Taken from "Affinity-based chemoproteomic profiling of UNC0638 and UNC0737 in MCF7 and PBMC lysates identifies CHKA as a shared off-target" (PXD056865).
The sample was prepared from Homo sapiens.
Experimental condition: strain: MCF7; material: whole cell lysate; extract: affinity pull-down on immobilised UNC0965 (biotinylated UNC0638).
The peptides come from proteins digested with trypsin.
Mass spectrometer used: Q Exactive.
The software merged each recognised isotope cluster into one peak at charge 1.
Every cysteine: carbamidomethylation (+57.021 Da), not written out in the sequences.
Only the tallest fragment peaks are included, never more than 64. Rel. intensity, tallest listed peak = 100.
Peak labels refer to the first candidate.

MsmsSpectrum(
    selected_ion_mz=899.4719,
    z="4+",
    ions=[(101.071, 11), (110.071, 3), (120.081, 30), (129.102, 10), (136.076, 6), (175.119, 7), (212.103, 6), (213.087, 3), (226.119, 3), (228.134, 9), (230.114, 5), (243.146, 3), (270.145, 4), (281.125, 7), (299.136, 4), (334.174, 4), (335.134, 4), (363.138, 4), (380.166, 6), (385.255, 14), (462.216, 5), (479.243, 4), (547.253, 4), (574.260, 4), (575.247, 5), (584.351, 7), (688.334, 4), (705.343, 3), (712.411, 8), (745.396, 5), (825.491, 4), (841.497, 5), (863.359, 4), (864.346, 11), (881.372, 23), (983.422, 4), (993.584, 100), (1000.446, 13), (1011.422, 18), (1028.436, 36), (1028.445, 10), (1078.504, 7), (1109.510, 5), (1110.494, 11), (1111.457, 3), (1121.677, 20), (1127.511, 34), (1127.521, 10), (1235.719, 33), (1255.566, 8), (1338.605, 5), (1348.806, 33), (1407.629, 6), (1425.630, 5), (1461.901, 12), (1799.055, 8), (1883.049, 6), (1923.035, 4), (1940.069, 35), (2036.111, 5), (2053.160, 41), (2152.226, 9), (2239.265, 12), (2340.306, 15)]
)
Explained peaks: y(1)+ +R = 175.119, y(3)+ +PL = 385.255, y(5)+ +AQ = 584.351, y(6)+ +Q = 712.411, y(7)+ +L = 825.491, y(9)+ +PA = 993.584, y(10)+ +K = 1121.677, y(11)+ +N = 1235.719, y(12)+ +L = 1348.806, y(13)+ +I = 1461.901, y(15)++ +GY = 841.497, y(17)+ +SN = 1883.049, y(18)+ +G = 1940.069, y(19)+ +I = 2053.160, y(20)+ +V = 2152.226, y(21)+ +S = 2239.265, y(22)+ +T = 2340.306, b(3)+ +QNH = 380.166, b(8)+ = 881.372, b(9)+ +F = 1028.445, b(10)+ +V = 1127.511, b(11)+ +Q = 1255.566, y(18)-NH3+ = 1923.035, y(19)-NH3+ = 2036.111, b(3)-NH3+ = 363.138, b(8)-H2O+ = 863.359, b(8)-NH3+ = 864.346, b(9)-NH3+ = 1011.422, b(10)-H2O+ = 1109.510, b(10)-NH3+ = 1110.494, b(12)-H2O+ = 1338.605, b(13)-H2O+ = 1425.630, a(1)+ = 101.071, a(9)+ = 1000.446, int(QT-H2O) = 212.103, int(QP) = 226.119, int(VQ) = 228.134, int(QT) = 230.114, int(NK) = 243.146, int(GYI) = 334.174, int(NGY) = 335.134, imm H = 110.071, imm F = 120.081, imm Y = 136.076
Possible sequences: {"QNHVTADDFVQTSVIGSNGYILNKPALQAQPLR": "99%"}
Formula: C158H252N46O50
Theoretical neutral mass: 3593.8590 Da
Bonds covered: 21 of 32
Protein: Histone-lysine N-methyltransferase EHMT1 (EHMT1, Q9H9B1)
Protein's organism: Homo sapiens
Order taken from the database: Q1-H3, V4-D8, S17-N18, G19-Y20, P25-A26, A29-Q30, P31-L32